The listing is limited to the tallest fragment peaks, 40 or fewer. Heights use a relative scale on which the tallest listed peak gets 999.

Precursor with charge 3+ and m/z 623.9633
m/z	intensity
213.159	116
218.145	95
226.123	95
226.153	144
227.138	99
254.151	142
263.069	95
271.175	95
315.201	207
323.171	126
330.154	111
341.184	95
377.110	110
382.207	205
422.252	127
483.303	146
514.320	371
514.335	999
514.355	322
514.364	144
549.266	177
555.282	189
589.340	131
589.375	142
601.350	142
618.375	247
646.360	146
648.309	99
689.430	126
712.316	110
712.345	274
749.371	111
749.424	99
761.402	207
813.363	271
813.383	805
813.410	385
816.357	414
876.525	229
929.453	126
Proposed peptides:
1. GAPGVSVDM(+15.99)NITYM(+15.99)SPAK	fairly high
Molecular formula: C79H128N20O28S2
Calculated monoisotopic mass: 1868.8648 Da
Mass error: +1.7 ppm
Explained intensity: 24%
Bonds covered: 5 of 17
Protein: Acyl-coenzyme A thioesterase 13 (Acot13, Q9CQR4)
Protein positions: 78-95
Protein's organism: Mus musculus
Measured neutral mass: 1868.868 Da
Residues whose order the peaks leave open: G1-V5, S6-I11, M14-S15, P16-K18
Fragment assignments:
213.159	116	?
218.145	95	?
226.123	95	?
226.153	144	?
227.138	99	?
254.151	142	PGV internal
263.069	95	?
271.175	95	?
315.201	207	y3+
323.171	126	?
330.154	111	?
341.184	95	PGVS internal
377.110	110	DM(+15.99)N internal
382.207	205	b5+
422.252	127	?
483.303	146	?
514.320	371	?
514.335	999	?
514.355	322	?
514.364	144	?
549.266	177	y5+
555.282	189	?
589.340	131	?
589.375	142	?
601.350	142	?
618.375	247	?
646.360	146	?
648.309	99	?
689.430	126	?
712.316	110	?
712.345	274	y6+
749.371	111	?
749.424	99	?
761.402	207	?
813.363	271	?
813.383	805	y7+
813.410	385	?
816.357	414	?
876.525	229	?
929.453	126	?

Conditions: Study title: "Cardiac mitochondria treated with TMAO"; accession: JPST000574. The analysed material came from Mus musculus. Conditions of this sample: run type: fraction series; material: cardiac mitochondria; extract: SDS-PAGE in-gel tryptic digest. The digesting enzyme was trypsin. The spectra were recorded on TripleTOF 5600.